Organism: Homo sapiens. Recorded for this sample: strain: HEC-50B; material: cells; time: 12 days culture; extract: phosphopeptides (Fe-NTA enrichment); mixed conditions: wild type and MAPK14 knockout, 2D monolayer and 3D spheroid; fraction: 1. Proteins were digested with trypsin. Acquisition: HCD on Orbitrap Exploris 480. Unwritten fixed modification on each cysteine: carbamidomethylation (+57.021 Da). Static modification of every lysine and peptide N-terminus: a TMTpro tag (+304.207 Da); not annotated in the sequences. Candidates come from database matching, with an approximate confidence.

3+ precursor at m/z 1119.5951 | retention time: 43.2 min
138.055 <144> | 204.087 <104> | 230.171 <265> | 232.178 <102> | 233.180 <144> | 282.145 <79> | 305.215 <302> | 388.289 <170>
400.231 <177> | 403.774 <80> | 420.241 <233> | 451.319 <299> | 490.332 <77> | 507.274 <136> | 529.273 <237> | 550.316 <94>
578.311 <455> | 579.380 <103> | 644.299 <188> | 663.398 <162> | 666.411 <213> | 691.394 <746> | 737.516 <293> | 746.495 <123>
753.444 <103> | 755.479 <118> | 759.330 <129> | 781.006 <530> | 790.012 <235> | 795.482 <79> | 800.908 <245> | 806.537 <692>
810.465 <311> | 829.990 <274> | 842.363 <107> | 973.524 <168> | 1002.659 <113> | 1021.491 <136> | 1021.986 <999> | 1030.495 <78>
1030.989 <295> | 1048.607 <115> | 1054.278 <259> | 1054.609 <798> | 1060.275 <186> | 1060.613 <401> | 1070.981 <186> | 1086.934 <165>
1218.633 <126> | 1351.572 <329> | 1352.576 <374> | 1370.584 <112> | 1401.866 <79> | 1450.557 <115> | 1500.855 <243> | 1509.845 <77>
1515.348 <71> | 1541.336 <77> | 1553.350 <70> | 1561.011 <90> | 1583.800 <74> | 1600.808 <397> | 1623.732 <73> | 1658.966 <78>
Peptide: KS(+79.97)PVGKS(+79.97)PPSTGSTYGSSQK
Confidence in the match: 98%
Mods: phosphorylation on S2 and phosphorylation on S7; Bonds covered: 10 of 19; Protein's organism: Homo sapiens
Assignments: internal PPS = 282.145 | intact tag = 305.215 | b2-H3PO4^2 = 403.774 | y1 = 451.319 | y7-NH3^2 = 529.273 | y2 = 579.380 | y3 = 666.411 | b1 = 737.516 | b6-H3PO4^2 = 746.495 | y4 = 753.444 | b6^2 = 795.482 | y13^2 = 800.908 | b2-H3PO4 = 806.537 | y5 = 810.465 | b7-H3PO4^2 = 829.990 | y6 = 973.524 | b4-H3PO4 = 1002.659 | precursor-H3PO4^3 = 1086.934 | y9 = 1218.633 | y13-NH3 = 1583.800 | y13 = 1600.808 | b7-H3PO4 = 1658.966